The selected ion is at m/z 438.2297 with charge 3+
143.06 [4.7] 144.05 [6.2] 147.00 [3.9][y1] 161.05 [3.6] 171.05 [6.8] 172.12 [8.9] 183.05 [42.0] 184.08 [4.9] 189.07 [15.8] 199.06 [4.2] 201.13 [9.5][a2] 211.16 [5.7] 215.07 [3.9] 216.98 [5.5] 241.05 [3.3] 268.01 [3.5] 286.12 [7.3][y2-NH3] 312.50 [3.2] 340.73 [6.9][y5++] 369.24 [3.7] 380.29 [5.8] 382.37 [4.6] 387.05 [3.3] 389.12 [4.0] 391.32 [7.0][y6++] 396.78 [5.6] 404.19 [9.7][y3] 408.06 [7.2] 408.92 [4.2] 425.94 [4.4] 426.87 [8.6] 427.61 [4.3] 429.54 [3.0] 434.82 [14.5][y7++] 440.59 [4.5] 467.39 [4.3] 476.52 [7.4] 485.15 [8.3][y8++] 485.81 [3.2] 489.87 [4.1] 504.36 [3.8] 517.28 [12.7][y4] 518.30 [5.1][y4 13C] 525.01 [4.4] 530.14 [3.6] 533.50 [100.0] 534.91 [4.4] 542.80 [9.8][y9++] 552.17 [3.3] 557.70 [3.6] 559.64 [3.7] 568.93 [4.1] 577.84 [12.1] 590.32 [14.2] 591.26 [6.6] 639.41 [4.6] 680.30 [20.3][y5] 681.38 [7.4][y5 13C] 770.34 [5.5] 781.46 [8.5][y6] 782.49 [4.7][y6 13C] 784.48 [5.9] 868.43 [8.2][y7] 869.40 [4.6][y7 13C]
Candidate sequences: {"EVDTSTYLTRK": "99%"}
Modified residues: none
Elemental formula: C56H93N15O21
Error: +0.2 ppm
Matched intensity: 28%
Bond coverage: 8 of 10
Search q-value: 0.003
Observed mass: 1311.667 Da
Order taken from the database: E1-V2, T9-R10

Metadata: Derived from Filifactor alocis. Plate-grown cells (FAA, anaerobic, 3 days) suspended in PBS, digested with PreOmics iST kit; nano-LC C18 (EASY-Spray) 110 min gradient, Orbitrap Fusion DDA, HCD ion trap MS/MS; pooled reference sample for Progenesis label-free quantification. The protein sample was treated with trypsin for digestion. Instrument and fragmentation method: Orbitrap Fusion, HCD. Expect fragment mass errors of up to 0.5 m/z.